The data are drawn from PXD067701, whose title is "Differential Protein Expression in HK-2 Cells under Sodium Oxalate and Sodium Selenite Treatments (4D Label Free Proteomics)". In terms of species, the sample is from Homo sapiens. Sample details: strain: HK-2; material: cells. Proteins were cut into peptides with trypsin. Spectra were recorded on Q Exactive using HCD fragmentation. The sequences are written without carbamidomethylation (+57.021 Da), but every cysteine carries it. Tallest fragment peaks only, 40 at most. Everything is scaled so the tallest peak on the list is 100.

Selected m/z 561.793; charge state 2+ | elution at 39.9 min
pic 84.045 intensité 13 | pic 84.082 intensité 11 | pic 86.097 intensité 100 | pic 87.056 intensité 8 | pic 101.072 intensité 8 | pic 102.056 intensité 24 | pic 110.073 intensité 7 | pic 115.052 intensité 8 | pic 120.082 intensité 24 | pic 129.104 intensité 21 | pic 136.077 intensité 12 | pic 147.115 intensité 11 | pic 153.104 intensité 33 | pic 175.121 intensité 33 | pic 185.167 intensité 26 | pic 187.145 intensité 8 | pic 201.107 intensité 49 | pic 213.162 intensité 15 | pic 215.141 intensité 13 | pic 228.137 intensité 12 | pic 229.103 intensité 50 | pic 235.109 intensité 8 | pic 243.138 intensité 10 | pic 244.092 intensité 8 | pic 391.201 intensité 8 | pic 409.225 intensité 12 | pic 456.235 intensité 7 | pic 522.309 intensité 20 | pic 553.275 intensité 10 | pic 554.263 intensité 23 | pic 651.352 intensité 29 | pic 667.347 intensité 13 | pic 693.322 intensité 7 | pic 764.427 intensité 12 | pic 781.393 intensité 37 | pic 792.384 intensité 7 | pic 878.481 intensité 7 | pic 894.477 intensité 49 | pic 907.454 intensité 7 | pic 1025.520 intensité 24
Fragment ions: y1 = 175.121, y3 = 391.201, y4 = 554.263, y5 = 667.347, y6 = 781.393, y7 = 894.477, y8 = 1025.520, b2 = 229.103, b4 = 456.235, a2 = 201.107, precursor-17^2 = 553.275, IN internal = 228.137, imm L/I = 86.097, imm N = 87.056, imm Y = 136.077
Call: PMINLYTDR (high, 99%)
Molecular formula: C49H79N13O15S
Calculated mass: 1121.5539 Da
Intensity explained: 55%
Cleavages seen: 7 of 8
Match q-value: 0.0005
Residues whose order the peaks leave open: T7-D8